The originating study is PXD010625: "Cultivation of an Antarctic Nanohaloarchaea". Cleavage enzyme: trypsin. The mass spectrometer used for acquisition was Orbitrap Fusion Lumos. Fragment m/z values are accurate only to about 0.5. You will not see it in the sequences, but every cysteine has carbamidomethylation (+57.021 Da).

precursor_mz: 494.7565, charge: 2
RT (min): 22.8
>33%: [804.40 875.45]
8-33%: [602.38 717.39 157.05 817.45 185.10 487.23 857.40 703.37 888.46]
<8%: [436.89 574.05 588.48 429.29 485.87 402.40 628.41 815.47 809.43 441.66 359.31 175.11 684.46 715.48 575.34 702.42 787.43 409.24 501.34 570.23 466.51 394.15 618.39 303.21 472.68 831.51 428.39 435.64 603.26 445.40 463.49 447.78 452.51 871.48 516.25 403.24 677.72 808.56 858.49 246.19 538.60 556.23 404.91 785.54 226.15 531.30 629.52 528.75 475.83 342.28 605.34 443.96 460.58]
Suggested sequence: IASDDQLAR
Estimated confidence: near certain
Modifications: none
Formula: C40H69N13O16
Calculated monoisotopic mass: 987.4985 Da
Precursor mass error: -0.1 ppm
Intensity explained: 60%
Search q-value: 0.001
Stretches of unproven order: Q6-L7
Peak assignments:
175.11 y1
246.19 y2
487.23 y4
602.38 y5
717.39 y6
804.40 y7
875.45 y8
185.10 b2
787.43 y7-NH3
857.40 y8-H2O
157.05 y1-H2O or a2
485.87 precursor-H2O²⁺
603.26 y5 13C